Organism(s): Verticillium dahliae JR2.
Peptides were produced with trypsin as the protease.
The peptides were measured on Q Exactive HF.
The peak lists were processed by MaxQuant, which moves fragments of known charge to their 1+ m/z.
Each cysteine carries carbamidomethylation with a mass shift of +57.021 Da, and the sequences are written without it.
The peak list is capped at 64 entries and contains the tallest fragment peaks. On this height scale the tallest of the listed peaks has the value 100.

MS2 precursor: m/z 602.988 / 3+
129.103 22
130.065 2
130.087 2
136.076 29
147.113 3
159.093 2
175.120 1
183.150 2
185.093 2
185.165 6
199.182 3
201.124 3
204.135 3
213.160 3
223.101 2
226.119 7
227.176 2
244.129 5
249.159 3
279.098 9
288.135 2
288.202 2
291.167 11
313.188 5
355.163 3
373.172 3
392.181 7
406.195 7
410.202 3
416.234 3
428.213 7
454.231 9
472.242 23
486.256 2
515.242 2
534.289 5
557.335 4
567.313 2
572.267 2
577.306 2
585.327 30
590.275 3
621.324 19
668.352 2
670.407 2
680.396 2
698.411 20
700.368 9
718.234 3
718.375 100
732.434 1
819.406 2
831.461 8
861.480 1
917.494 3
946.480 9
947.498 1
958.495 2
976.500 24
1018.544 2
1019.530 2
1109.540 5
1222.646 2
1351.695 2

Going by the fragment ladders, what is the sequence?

The neutral mass is 1805.942 Da for the 3+ precursor at m/z 602.988.

y series (read from the C-terminus; start 19.018, water plus a proton):
y1 147.113: +128.095 = K
y2 204.135: +57.022 = G
y3 291.167: +87.032 = S
y4 406.195: +115.028 = D
y5 534.289: +128.094 = K
y6 621.324: +87.035 = S
y7 718.375: +97.051 = P
y8 831.461: +113.086 = L/I
y9 946.480: +115.019 = D
y10 1109.540: +163.060 = Y
Between the last y ion and the whole peptide (MH+): 697.41 = a gap, not read here

The b ladder begins at 1.007 (a proton) and is read from the N-terminus:
b? 373.172: +372.165 = possibly W + W
b? 472.242: +99.070 = V
b? 585.327: +113.085 = L/I
b? 698.411: +113.084 = L/I
b? 861.480: +163.069 = Y
b? 976.500: +115.020 = D

Sequence with mass gaps: {372.165}VLLYDLPSKDSGK. Leu and Ile weigh the same, so both are written L.

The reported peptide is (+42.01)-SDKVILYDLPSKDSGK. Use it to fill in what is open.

372.165: (+42.01)-SDK, 372.164 by calculation
Calculated mass 1805.941 Da; observed 1805.942 Da.

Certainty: near certain
Marked peaks: 129.103: y1-H2O; 130.087: y1-NH3; 136.076: imm(Y); 147.113: y1; 185.093: int PS; 185.165: int VI-CO; 199.182: int IL-CO; 204.135: y2; 213.160: int VI; 227.176: int IL; 244.129: int DK; 279.098: int YD; 291.167: y3; 313.188: int PSK; 355.163: b3-H2O; 373.172: b3; 392.181: int LYD; 406.195: y4; 416.234: y8++; 428.213: int PSKD; 454.231: b4-H2O; 472.242: b4; 534.289: y5; 557.335: a5; 567.313: b5-H2O; 572.267: int PSKDSG; 585.327: b5; 621.324: y6; 680.396: b6-H2O; 698.411: b6; 700.368: y7-H2O; 718.375: y7; 831.461: y8; 861.480: b7; 946.480: y9; 958.495: b8-H2O; 976.500: b8; 1109.540: y10; 1222.646: y11